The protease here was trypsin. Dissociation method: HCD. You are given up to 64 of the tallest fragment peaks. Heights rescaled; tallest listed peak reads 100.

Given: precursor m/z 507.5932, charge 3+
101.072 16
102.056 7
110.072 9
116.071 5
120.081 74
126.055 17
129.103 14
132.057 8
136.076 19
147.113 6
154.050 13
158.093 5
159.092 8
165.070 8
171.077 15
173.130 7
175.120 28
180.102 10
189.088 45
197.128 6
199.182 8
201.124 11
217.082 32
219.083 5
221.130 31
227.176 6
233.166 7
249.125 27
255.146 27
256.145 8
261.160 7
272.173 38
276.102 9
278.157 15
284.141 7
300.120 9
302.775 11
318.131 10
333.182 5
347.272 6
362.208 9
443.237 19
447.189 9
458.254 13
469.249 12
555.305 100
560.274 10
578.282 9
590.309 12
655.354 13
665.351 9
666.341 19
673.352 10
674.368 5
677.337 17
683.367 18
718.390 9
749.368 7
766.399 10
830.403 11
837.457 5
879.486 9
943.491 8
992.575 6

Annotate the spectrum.
y1 175.120
y2 272.173
y3 458.254
y4 555.305
y4^2+ 278.157
y5 683.367
y6 830.403
y7 943.491
b2 217.082
b3 318.131
b5 578.282
y1-NH3 158.093
y2-NH3 255.146
y5-NH3 666.341
y6-CH4SO 766.399
y7-CH4SO 879.486
y8-CH4SO 992.575
b3-H2O 300.120
b4-H2O 447.189
b5-H2O 560.274
b6-H2O 673.352
a2 189.088
internal LL-CO 199.182
internal TF-CO 221.130
internal LL 227.176
internal FL-CO 233.166
internal TF 249.125
internal PW-CO 256.145
internal FL 261.160
internal M[Oxidation]Q 276.102
internal PW 284.141
internal TFL 362.208
imm(Q) 101.072
imm(E) 102.056
imm(F) 120.081
imm(W) 159.092

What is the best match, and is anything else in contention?
SETFLLM[Oxidation]QPWPR
Confidence: 99%

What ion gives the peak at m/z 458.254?
m/z 458.254 is identified as y3, representing the last 3 residues (WPR), charge 1+.

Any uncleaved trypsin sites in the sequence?
No missed sites.